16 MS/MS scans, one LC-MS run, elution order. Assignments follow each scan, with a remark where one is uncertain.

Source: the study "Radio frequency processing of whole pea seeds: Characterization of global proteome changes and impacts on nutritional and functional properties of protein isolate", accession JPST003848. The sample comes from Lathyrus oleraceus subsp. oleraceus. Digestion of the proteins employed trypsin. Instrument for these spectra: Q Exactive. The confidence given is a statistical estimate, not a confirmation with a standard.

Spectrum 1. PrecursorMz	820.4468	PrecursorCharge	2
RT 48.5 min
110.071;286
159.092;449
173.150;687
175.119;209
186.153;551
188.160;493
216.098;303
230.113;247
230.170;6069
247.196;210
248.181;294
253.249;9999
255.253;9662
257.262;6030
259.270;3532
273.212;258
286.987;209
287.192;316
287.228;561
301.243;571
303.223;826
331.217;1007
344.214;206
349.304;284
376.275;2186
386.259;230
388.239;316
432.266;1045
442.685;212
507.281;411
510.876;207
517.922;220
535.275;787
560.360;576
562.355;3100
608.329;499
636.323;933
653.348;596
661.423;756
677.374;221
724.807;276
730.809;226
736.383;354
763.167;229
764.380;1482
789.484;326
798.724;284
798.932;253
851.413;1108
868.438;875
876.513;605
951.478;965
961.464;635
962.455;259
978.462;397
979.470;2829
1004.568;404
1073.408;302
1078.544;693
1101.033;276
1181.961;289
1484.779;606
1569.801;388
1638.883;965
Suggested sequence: [+229.1629]-TTCTQSQVWK[+229.1629]
Conf.: fairly confident, 90%
Annotated peaks:
y1+	376.275
y2+	562.355
y3+	661.423
y4+	789.484
y5+	876.513
y6+	1004.568
b1+	331.217
b2+	432.266
b3+	535.275
b4+	636.323
b5+	764.380
b6+	851.413
b7+	979.470
b8+	1078.544
b7-H2O+	961.464
a1+	303.223
a3+	507.281
a4+	608.329
a5+	736.383
a7+	951.478
immonium W	159.092
intact tag	230.170

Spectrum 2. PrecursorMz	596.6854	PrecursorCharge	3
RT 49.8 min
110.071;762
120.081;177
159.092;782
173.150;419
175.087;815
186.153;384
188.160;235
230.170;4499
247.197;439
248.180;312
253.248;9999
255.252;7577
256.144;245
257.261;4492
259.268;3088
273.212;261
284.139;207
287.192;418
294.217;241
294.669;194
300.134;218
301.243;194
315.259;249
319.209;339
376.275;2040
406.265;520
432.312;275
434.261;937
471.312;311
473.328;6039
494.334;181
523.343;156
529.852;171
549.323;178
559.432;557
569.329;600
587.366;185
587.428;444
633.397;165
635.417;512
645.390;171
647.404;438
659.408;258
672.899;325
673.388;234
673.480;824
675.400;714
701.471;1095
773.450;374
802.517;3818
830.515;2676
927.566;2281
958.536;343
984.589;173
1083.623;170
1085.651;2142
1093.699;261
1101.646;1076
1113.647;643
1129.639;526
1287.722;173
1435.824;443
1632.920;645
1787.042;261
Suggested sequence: (+229.16)-K(+229.16)NEPWW(+15.99)PK(+229.16)
Conf.: tentative, 45%
Runners-up: (+229.16)-K(+229.16)NEPW(+15.99)WPK(+229.16) [doubtful, 30%]
Annotated peaks under the best match:
y1+	376.275
y2+	473.328
y3+	675.400
y5+	958.536
b1+	587.428
b1++	294.217
b2+	701.471
b3+	830.515
b4+	927.566
b5+	1113.647
a1+	559.432
a2+	673.480
a3+	802.517
a5+	1085.651
immonium W	159.092
intact tag	230.170

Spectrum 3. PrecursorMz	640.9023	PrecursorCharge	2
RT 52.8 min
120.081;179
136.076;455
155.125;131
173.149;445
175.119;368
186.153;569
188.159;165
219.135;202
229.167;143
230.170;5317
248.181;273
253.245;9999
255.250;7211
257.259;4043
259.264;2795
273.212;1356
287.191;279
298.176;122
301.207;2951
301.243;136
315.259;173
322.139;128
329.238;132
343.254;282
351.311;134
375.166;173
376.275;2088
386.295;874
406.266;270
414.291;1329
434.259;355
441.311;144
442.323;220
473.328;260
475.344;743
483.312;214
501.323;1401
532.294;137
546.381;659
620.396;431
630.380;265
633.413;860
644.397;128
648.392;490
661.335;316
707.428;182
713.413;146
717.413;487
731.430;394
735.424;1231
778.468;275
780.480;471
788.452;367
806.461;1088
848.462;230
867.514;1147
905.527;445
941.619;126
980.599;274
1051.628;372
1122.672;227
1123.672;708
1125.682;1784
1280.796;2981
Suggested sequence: (+229.16)-AISFSAVK(+229.16)
Conf.: confident, 99%
Chemical formula: C54[13C]8H103N11[15N]2O15
Backbone bonds with an ion: 7 of 7
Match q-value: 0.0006
Residues the ladder does not order: none
Annotated peaks:
y1+	376.275
y2+	475.344
y3+	546.381
y4+	633.413
y5+	780.480
y6+	867.514
y6++	434.259
y7+	980.599
b1+	301.207
b2+	414.291
b3+	501.323
b4+	648.392
b5+	735.424
b6+	806.461
b7+	905.527
b3-H2O+	483.312
b4-H2O+	630.380
b5-H2O+	717.413
b6-H2O+	788.452
a1+	273.212
a2+	386.295
a3+	473.328
a4+	620.396
a5+	707.428
a6+	778.468
p+	1280.796
int SFS	322.139
immonium F	120.081
intact tag	230.170

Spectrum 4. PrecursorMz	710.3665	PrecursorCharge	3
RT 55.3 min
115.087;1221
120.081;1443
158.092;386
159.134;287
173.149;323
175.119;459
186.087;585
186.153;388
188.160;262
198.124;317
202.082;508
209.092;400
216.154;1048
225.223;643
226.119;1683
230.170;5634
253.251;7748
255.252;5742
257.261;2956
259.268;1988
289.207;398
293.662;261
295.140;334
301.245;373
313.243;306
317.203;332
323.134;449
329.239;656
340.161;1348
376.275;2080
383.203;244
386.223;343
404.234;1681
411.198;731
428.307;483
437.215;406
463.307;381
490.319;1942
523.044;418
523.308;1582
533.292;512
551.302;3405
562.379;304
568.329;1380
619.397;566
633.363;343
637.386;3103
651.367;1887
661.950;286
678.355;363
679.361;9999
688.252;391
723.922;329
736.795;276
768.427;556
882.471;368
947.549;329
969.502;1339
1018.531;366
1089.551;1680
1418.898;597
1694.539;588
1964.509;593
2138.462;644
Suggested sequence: (+229.16)-SSFQPQNAASNMFNK(+229.16)
Conf.: confident, 99%
Chemical formula: C87[13C]8H147N23[15N]2O28S
Backbone bonds with an ion: 11 of 14
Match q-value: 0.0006
Residues the ladder does not order: P5-A8
Annotated peaks:
y1+	376.275
y2+	490.319
y3+	637.386
y4+	768.427
y5+	882.471
y6+	969.502
b1+	317.203
b2+	404.234
b3+	551.302
b4+	679.361
b8+	1089.551
b2-H2O+	386.223
b3-H2O+	533.292
a1+	289.207
a3+	523.308
a4+	651.367
int PQN	340.161
int PQNA	411.198
immonium F	120.081
intact tag	230.170

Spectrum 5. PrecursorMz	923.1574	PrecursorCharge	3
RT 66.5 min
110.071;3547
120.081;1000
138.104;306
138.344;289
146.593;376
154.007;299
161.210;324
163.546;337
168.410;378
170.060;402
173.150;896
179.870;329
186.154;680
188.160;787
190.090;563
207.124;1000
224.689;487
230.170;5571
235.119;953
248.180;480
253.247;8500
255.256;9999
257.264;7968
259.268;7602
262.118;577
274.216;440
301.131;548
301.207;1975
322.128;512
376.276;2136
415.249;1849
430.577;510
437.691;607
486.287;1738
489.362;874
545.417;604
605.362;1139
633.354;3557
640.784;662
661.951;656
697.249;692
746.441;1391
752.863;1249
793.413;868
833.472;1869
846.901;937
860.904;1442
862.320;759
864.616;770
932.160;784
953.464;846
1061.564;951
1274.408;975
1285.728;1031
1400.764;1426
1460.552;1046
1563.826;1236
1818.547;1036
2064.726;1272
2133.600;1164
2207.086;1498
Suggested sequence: (+229.16)-ANAFLSPHHYDSEAILFNIK(+229.16) with a sodium ion in place of a proton (+21.982 Da); the site is not settled
Conf.: fairly confident, 90%
Annotated peaks:
y1+	376.276
y2+	489.362
y10+	1400.764
y11+	1563.826
b1+	301.207
b2+	415.249
b3+	486.287
b4+	633.354
b5+	746.441
b6+	833.472
b11++	752.863
b13++	860.904
a4+	605.362
immonium H	110.071
immonium F	120.081
intact tag	230.170

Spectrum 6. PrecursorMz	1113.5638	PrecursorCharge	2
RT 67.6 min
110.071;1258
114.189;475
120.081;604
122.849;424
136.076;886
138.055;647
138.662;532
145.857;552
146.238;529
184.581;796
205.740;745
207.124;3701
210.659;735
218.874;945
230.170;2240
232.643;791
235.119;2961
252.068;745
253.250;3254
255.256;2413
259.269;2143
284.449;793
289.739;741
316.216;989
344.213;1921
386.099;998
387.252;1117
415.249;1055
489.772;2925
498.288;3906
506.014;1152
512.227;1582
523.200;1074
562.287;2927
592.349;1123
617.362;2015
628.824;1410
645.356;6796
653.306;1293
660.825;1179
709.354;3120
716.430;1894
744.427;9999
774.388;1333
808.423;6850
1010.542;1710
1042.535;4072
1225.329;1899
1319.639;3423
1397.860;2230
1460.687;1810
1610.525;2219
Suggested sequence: (+229.16)-NAM(+15.99)FVPHYNLNANSIIY
Conf.: leaning, 65%
Annotated peaks:
b1+	344.213
b2+	415.249
b3+	562.287
b4+	709.354
b5+	808.423
b7+	1042.535
b9+	1319.639
b3-CH4SO+	498.288
b4-CH4SO+	645.356
b5-CH4SO+	744.427
a1+	316.216
a2+	387.252
int PHYN	512.227
immonium H	110.071
immonium F	120.081
immonium Y	136.076
intact tag	230.170

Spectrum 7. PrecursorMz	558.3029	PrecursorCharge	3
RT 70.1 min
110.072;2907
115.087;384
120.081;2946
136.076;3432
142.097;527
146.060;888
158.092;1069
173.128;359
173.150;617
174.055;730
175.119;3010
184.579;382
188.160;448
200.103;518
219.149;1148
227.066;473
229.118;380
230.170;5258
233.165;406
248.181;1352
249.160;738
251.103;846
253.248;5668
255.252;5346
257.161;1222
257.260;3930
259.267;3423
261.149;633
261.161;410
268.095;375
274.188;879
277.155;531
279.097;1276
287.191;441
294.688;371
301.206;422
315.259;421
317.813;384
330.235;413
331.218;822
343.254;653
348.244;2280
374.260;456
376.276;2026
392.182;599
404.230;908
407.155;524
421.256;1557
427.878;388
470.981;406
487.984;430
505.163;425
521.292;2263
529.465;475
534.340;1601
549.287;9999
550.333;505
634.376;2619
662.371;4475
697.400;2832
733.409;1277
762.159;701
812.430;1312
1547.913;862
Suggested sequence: (+229.16)-TW(+31.99)LAQDYLFVR
Conf.: fairly confident, 90%
Chemical formula: C76[13C]4H118N17[15N]O21
Backbone bonds with an ion: 10 of 10
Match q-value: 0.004
Residues the ladder does not order: none
Annotated peaks:
y1+	175.119
y2+	274.188
y3+	421.256
y4+	534.340
y5+	697.400
y6+	812.430
b1+	331.218
b2+	549.287
b3+	662.371
b4+	733.409
y1-NH3+	158.092
y2-NH3+	257.161
y3-NH3+	404.230
a2+	521.292
a3+	634.376
int AQ	200.103
int LF-CO	233.165
int YL-CO	249.160
int DY-CO	251.103
int LF	261.161
int YL	277.155
int DY	279.097
int DYL	392.182
int QDY	407.155
immonium F	120.081
immonium Y	136.076
intact tag	230.170

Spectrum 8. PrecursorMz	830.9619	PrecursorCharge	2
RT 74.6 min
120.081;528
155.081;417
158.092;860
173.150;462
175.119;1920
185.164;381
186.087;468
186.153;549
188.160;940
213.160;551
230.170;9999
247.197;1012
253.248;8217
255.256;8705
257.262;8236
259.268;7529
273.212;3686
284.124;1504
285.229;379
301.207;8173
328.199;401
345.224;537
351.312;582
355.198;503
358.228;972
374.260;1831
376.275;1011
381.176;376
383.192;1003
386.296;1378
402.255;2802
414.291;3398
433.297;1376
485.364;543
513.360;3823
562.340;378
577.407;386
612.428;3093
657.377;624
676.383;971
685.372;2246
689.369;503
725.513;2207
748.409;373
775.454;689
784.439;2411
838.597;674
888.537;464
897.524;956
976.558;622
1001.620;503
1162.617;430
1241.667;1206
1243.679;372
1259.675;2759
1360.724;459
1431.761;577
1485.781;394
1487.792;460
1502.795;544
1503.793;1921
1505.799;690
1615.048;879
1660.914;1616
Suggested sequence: not identified

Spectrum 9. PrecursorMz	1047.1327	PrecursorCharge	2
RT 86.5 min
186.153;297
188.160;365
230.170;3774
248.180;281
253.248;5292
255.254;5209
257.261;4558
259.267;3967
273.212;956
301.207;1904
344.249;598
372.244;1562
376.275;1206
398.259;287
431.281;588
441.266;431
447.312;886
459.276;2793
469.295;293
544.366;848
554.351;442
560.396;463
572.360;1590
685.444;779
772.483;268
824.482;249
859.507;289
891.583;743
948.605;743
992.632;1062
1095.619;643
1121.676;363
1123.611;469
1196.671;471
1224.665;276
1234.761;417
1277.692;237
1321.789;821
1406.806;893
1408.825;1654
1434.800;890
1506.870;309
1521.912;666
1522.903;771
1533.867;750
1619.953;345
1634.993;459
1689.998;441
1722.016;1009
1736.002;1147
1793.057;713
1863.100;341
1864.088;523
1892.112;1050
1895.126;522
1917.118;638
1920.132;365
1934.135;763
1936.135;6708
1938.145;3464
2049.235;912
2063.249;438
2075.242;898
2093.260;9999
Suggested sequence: (+229.16)-AASILSSLETPIVLAK(+229.16) + a sodium ion in place of a proton (+21.982 Da) (site open)
Conf.: fairly confident, 90%
Annotated peaks:
y1+	376.275
y2+	447.312
y3+	560.396
y8+	1121.676
y9+	1234.761
y10+	1321.789
y11+	1408.825
y12+	1521.912
y13+	1634.993
y14+	1722.016
y15+	1793.057
b1+	301.207
b2+	372.244
b3+	459.276
b4+	572.360
b5+	685.444
b6+	772.483
b7+	859.507
b9+	1123.611
b10+	1224.665
b12+	1434.800
b13+	1533.867
b3-H2O+	441.266
b4-H2O+	554.351
a1+	273.212
a2+	344.249
a3+	431.281
a4+	544.366
a9+	1095.619
a10+	1196.671
a12+	1406.806
p+	2093.260
intact tag	230.170
y12+ isotope	1522.903

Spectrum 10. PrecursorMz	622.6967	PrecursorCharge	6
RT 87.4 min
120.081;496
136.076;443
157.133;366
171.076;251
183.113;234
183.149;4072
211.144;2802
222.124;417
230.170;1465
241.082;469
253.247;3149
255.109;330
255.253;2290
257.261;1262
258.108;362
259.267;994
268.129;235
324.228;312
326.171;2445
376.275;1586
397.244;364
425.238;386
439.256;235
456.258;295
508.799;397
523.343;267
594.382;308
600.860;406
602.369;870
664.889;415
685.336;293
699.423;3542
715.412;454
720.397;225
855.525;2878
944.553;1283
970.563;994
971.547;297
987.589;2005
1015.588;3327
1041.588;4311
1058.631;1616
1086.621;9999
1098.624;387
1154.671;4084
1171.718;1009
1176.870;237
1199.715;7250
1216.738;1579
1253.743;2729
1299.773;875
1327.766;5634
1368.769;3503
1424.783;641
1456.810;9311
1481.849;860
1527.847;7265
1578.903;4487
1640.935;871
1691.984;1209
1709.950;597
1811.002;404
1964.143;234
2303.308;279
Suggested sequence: (+229.16)-FRVPTNAALQEALSTPILPLDVLADRPPEK(+229.16) as its M+1 isotope
Conf.: confident, 99%
Chemical formula: C164[13C]8H283N41[15N]2O48
Backbone bonds with an ion: 19 of 29
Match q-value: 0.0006
Residues the ladder does not order: F1-N6, S14-I17, A24-D25, P28-E29
Annotated peaks:
y1+	376.275
y3+	602.369
y4+	699.423
y5+	855.525
y7+	1041.588
y8+	1154.671
y9+	1253.743
y10+	1368.769
y11+	1481.849
y12+	1578.903
y13+	1691.984
b6+	944.553
b7+	1015.588
b8+	1086.621
b9+	1199.715
b10+	1327.766
b11+	1456.810
b12+	1527.847
b13+	1640.935
b11-NH3++	720.397
b14-H2O+	1709.950
b15-H2O+	1811.002
a7+	987.589
a8+	1058.631
a9+	1171.718
a10+	1299.773
int PI-CO	183.149
int PI	211.144
int QE	258.108
int PIL	324.228
int PLD	326.171
int PLDV	425.238
int LPLD	439.256
int LADR	456.258
immonium F	120.081
intact tag	230.170

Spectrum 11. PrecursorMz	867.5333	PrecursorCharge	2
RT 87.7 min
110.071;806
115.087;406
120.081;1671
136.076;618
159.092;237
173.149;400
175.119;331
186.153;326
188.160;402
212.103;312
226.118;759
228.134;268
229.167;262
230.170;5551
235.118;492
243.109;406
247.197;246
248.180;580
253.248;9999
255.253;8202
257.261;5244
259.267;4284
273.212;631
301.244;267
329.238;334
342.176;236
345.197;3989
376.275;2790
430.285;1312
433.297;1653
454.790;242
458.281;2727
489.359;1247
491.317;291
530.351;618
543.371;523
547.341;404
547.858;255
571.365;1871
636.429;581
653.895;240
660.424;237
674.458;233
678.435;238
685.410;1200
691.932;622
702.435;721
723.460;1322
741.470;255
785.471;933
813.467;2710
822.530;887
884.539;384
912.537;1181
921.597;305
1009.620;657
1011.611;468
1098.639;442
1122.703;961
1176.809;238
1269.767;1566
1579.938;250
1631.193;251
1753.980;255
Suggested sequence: (+229.16)-N(+0.98)LLNQVVSFIK(+229.16)
Conf.: confident, 99%
Chemical formula: C75[13C]8H138N16[15N]2O21
Backbone bonds with an ion: 10 of 10
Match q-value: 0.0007
Residues the ladder does not order: none
Annotated peaks:
y1+	376.275
y2+	489.359
y3+	636.429
y4+	723.460
y5+	822.530
y6+	921.597
b1+	345.197
b2+	458.281
b3+	571.365
b4+	685.410
b5+	813.467
b6+	912.537
b7+	1011.611
b8+	1098.639
a2+	430.285
a3+	543.371
a5+	785.471
a6+	884.539
int NQV	342.176
immonium F	120.081
intact tag	230.170

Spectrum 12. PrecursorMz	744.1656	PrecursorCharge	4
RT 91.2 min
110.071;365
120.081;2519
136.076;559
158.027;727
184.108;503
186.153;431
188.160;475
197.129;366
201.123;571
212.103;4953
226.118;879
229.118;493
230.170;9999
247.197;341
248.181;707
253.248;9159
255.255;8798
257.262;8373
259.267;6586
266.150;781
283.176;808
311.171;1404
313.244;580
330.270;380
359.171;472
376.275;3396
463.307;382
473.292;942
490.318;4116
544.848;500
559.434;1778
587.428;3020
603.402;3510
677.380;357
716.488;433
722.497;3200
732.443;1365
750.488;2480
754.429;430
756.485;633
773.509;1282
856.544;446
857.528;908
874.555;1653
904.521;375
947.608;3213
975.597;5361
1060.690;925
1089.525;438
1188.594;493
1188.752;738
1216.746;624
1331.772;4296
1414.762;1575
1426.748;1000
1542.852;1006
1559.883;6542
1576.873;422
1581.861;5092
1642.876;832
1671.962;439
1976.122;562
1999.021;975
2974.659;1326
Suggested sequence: (+229.16)-K(+229.16)YPQLQDLDILVSC(+45.99)VEINK(+229.16) with a sodium ion in place of a proton (+21.982 Da) (unlocalised)
Conf.: tentative, 40%
Annotated peaks:
y1+	376.275
y2+	490.318
y3+	603.402
y4+	754.429
y7+	1089.525
y8+	1188.594
y10+	1414.762
y12+	1642.876
b1+	587.428
b2+	750.488
b4+	975.597
b5++	544.848
b6+	1216.746
b7+	1331.772
b9+	1559.883
y2-NH3+	473.292
b9-NH3+	1542.852
a1+	559.434
a2+	722.497
a4+	947.608
a6+	1188.752
immonium Y	136.076
intact tag	230.170

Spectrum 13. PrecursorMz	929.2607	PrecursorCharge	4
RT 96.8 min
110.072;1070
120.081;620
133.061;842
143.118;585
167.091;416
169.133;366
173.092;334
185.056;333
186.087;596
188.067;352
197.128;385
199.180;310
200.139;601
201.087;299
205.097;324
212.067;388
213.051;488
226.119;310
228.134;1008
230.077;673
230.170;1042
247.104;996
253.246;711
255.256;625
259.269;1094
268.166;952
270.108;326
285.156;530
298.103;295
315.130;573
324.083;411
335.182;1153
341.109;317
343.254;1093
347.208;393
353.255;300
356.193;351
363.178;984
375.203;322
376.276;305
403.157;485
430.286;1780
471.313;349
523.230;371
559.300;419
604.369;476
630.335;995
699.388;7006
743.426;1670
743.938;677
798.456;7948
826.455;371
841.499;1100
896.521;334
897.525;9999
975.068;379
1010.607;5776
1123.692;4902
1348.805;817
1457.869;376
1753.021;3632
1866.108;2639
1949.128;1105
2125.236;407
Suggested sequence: (+229.16)-LSPGDVVIIPAGHPVAITASSNLNLLGFGINAENN
Conf.: fairly confident, 90%
Chemical formula: C163[13C]4H270N43[15N]O51
Backbone bonds with an ion: 14 of 34
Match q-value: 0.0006
Residues the ladder does not order: P3-D5, P10-G12, H13-V15, T18-S20, S21-E33
Annotated peaks:
y1+	133.061
y2+	247.104
b1+	343.254
b2+	430.286
b5+	699.388
b6+	798.456
b7+	897.525
b8+	1010.607
b9+	1123.692
b12+	1348.805
b15++	841.499
b16+	1753.021
b17+	1866.108
b20+	2125.236
y2-NH3+	230.077
b18-H2O+	1949.128
b18-H2O++	975.068
int PV-CO	169.133
int TA	173.092
int NA	186.087
int PV	197.128
int NL-CO	200.139
int AE	201.087
int GF	205.097
int PAG	226.119
int NL	228.134
int PVA	268.166
int PGD	270.108
int GIN	285.156
int NAE	315.130
int GINA	356.193
int PAGH	363.178
int LGFG	375.203
int PAGHPV	559.300
immonium H	110.072
immonium F	120.081
intact tag	230.170

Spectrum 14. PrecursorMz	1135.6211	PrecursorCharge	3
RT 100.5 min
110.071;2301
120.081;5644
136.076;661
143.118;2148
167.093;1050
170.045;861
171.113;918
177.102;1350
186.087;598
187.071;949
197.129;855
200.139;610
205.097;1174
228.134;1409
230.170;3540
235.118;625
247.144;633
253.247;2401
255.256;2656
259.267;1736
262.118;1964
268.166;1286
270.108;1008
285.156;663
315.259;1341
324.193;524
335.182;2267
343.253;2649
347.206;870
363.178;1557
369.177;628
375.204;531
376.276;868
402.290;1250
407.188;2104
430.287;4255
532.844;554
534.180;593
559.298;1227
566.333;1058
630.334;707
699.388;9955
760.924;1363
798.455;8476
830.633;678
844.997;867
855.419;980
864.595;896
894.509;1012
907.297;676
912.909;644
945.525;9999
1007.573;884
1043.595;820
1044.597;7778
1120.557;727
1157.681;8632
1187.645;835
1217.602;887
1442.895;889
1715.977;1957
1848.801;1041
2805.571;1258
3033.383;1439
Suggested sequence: (+229.16)-LSPGDVFVIPAGHPVAINASSDLNLIGFGINA
Conf.: fairly confident, 90%
Chemical formula: C153[13C]4H247N38[15N]O45
Backbone bonds with an ion: 10 of 31
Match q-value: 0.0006
Residues the ladder does not order: P3-D5, P10-V15, A16-N18, A19-D22, L23-A32
Annotated peaks:
b1+	343.253
b2+	430.287
b5+	699.388
b6+	798.455
b7+	945.525
b8+	1044.597
b9+	1157.681
b15+	1715.977
b18++	1007.573
b22++	1187.645
y2-H2O+	186.087
y2-NH3+	187.071
a1+	315.259
a2+	402.290
int VA-CO	143.118
int VA	171.113
int GF-CO	177.102
int PV	197.129
int IN-CO	200.139
int GF	205.097
int IN	228.134
int HP	235.118
int VF	247.144
int GFG	262.118
int PVA	268.166
int PGD	270.108
int GIN	285.156
int PAGH	363.178
int PGDV	369.177
int IGFG	375.204
int PAGHPV	559.298
int PVAINA	566.333
immonium H	110.071
immonium F	120.081
intact tag	230.170

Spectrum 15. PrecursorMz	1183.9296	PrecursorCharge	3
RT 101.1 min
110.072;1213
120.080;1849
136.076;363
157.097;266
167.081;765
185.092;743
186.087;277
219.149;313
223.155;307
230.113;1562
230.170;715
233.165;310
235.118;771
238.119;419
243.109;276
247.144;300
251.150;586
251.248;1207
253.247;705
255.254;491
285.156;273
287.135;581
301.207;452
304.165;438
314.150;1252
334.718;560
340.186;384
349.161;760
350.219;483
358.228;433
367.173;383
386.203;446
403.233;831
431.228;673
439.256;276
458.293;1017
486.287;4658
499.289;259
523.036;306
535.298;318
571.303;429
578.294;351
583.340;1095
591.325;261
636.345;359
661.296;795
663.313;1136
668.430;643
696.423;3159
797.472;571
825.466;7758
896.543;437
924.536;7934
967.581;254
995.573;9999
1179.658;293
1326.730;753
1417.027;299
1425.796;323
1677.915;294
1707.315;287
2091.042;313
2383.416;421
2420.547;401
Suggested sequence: [+229.1629]-AGQPIEVAPSFVFLASNQC[+45.9877]SSYITGQVLHPN
Conf.: fairly confident, 90%
Annotated peaks:
y2+	230.113
y3+	367.173
y10++	571.303
b1+	301.207
b2+	358.228
b3+	486.287
b4+	583.340
b5+	696.423
b6+	825.466
b7+	924.536
b8+	995.573
b10+	1179.658
b11+	1326.730
b12+	1425.796
y3-H2O+	349.161
a3+	458.293
a5+	668.430
a6+	797.472
a7+	896.543
a8+	967.581
int PS-CO	157.097
int PS-H2O	167.081
int PS	185.092
int GQ	186.087
int FV-CO	219.149
int LH-CO	223.155
int HP	235.118
int NQ	243.109
int FV	247.144
int LH	251.150
int GQV	285.156
int TGQ	287.135
int PIE	340.186
int VLH	350.219
int LASN	386.203
int PSFV	431.228
int PIEV	439.256
int PSFVF	578.294
immonium H	110.072
immonium F	120.080
immonium Y	136.076
intact tag	230.170

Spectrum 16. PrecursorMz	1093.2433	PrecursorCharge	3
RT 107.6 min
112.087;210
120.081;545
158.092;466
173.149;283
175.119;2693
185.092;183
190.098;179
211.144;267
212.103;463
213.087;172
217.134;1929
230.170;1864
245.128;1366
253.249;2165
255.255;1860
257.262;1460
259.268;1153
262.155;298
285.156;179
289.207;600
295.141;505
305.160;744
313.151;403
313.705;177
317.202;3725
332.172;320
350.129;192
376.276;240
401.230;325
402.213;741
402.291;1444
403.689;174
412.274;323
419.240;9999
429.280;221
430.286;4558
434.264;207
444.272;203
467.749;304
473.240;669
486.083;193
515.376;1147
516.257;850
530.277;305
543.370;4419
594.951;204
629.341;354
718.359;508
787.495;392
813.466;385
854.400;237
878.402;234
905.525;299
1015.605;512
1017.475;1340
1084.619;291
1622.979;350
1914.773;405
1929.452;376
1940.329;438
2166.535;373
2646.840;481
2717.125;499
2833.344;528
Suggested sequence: (+229.16)-SLLPFIDSPNTLLSDLWSDRFPDPFR
Conf.: fairly confident, 90%
Chemical formula: C150[13C]4H230N35[15N]O43
Backbone bonds with an ion: 9 of 25
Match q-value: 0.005
Residues the ladder does not order: P4-F5, I6-D7, S8-D15, L16-D19, R20-D23, P24-F25
Annotated peaks:
y1+	175.119
y3+	419.240
y7++	467.749
y11++	718.359
b1+	317.202
b2+	430.286
b3+	543.370
b5+	787.495
b7+	1015.605
y1-NH3+	158.092
y2-NH3+	305.160
y3-H2O+	401.230
y3-NH3+	402.213
y4-H2O+	516.257
b2-H2O+	412.274
b8-H2O+	1084.619
a1+	289.207
a2+	402.291
a3+	515.376
int SP	185.092
int LP	211.144
int PN	212.103
int PD	213.087
int PF-CO	217.134
int PF	245.128
int PNT-H2O	295.141
int PNT	313.151
int PFID	473.240
immonium R-NH3	112.087
immonium F	120.081
intact tag	230.170